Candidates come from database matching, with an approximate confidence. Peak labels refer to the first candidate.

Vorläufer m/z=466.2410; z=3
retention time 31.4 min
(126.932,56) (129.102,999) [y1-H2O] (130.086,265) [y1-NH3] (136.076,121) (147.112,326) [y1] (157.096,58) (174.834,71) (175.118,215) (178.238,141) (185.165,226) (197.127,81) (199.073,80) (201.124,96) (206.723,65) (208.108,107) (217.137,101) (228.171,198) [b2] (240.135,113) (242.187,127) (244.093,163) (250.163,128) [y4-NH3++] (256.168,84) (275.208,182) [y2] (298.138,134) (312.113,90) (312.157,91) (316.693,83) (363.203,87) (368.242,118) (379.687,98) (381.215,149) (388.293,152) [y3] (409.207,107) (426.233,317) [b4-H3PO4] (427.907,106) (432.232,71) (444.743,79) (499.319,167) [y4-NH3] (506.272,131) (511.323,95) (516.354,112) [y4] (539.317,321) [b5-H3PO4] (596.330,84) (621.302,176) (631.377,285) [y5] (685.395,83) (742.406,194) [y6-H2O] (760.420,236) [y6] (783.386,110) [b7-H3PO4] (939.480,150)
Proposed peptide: KVS(ph)EIEDQLKK, secure
Mods: phosphorylation on S3 | Calculated mass: 1395.7011 Da | Bonds covered: 7 of 10 | Source protein: Golgb1 protein (Golgb1, B2RWW2) | Organism: Mus musculus

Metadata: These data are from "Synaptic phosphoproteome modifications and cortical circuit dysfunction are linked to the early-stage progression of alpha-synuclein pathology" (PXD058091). Organism: Mus musculus. Sample conditions: strain: C57; material: sensorimotor cortex homogenate; treatment: alpha-synuclein preformed fibrils; time: 3 months post-injection; extract: phosphopeptide enrichment (PolyMAC). Proteolysis was carried out with trypsin. The mass spectrometer used was Orbitrap Fusion Lumos, with HCD as the fragmentation method.